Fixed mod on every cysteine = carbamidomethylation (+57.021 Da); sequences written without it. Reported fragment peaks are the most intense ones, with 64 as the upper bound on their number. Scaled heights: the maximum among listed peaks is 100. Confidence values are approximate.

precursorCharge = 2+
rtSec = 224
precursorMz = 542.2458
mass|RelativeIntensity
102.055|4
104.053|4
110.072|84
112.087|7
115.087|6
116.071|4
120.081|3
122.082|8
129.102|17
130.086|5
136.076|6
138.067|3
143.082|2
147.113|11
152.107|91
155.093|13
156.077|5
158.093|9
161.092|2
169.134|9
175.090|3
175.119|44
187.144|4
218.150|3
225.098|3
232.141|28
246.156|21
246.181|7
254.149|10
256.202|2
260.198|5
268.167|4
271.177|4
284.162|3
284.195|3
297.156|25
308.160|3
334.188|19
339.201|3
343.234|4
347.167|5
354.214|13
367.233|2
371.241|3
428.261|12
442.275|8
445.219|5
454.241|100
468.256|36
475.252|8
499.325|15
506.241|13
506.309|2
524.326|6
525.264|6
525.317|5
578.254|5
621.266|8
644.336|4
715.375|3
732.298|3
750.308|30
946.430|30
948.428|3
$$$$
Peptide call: HK[Crotonyl]EDMEAR
Estimated confidence: 0.99
Formula: C44H70N14O16S; Mass error: -4.1 ppm; Backbone bonds with an ion: 6 of 7; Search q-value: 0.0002; Species: Escherichia coli; Neutral mass: 1082.477 Da
Fragment annotation:
m/z 175.119: y1
m/z 246.156: y2
m/z 506.241: y4
m/z 621.266: y5
m/z 750.308: y6
m/z 946.430: y7
m/z 334.188: b2
m/z 578.254: b4
m/z 158.093: y1-NH3
m/z 732.298: y6-H2O
m/z 445.219: b3-H2O
m/z 102.055: immonium E
m/z 104.053: immonium M
m/z 110.072: immonium H
m/z 112.087: immonium R-NH3

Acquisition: The origin of the sample is Escherichia coli. Conditions of this sample: material: whole-cell protein; genotype: wild type; extract: crotonyl-lysine peptide enrichment. Digestion of the proteins employed trypsin. Fragment spectra were generated by HCD and measured on Q Exactive.